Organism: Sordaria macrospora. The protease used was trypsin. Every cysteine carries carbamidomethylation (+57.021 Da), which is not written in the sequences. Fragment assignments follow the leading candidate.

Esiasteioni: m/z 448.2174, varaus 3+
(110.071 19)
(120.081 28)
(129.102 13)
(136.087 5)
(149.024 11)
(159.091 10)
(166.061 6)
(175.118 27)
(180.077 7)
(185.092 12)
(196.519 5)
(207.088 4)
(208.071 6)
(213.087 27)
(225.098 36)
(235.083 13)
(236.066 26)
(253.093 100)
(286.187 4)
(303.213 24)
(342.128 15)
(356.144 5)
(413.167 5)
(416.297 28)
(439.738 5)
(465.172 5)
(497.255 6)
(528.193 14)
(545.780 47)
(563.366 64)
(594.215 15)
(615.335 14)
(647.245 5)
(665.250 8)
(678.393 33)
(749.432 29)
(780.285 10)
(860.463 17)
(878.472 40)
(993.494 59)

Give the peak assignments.
175.12 y1 +R | 303.21 y2 +K | 416.30 y3 +L | 563.37 y4 +F | 678.39 y5 +D | 749.43 y6 +A | 878.47 y7 +E | 439.74 y7++ | 993.49 y8 +D | 497.26 y8++ | 545.78 y9++ +P | 253.09 b2 +DH | 465.17 b4 +PD | 594.22 b5 +E | 665.25 b6 +A | 780.29 b7 +D | 286.19 y2-NH3 | 860.46 y7-H2O | 235.08 b2-H2O | 647.25 b6-H2O | 225.10 a2 | 185.09 internal PD-CO | 213.09 internal PD | 342.13 internal PDE | 413.17 internal PDEA | 528.19 internal PDEAD | 110.07 imm H | 120.08 imm F

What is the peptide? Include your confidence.
DHPDEADFLKR (99%)